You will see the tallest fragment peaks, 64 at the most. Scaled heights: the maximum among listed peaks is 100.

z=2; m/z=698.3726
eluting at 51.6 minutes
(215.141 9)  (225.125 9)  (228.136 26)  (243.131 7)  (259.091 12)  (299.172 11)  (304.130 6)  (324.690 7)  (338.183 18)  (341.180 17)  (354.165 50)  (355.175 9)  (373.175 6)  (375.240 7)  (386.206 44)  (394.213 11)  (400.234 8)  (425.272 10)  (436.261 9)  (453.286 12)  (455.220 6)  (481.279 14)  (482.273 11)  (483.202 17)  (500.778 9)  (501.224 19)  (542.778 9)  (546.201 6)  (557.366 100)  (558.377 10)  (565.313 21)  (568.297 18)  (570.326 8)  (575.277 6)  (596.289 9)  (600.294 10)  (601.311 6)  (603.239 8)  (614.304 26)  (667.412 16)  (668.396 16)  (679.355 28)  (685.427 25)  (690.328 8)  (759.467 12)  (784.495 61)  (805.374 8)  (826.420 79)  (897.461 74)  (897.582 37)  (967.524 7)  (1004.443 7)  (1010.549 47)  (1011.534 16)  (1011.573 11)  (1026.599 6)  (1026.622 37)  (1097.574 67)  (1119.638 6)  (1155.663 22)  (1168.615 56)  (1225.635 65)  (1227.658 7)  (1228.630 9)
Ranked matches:
#1 [+57.0215]-LGASLAFNNIYR (highly likely, 90%)
Elemental formula: C63H98N18O18
Monoisotopic mass: 1394.7306 Da
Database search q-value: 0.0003
From protein: DNA-dependent protein kinase catalytic subunit (PRKDC, P78527)
Position in protein: 1076-1087
Organism: Homo sapiens
Observed mass: 1394.731 Da
Ion assignments: {"y2": 338.183, "y4": 565.313, "y5": 679.355, "y6": 826.420, "y7": 897.461, "y8": 1010.549, "y9": 1097.574, "y10": 1168.615, "y11": 1225.635, "b2": 228.136, "b3": 299.172, "b4": 386.206, "b6": 570.326, "b5-H2O": 481.279}

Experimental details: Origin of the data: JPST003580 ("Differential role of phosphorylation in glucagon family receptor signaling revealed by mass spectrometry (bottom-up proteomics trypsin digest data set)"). Derived from Homo sapiens. Conditions of this sample: strain: FreeStyle 293-F; material: cells; treatment: glucagon (1-29); dose: 1 µM; time: 10 min. The proteins underwent trypsin digestion.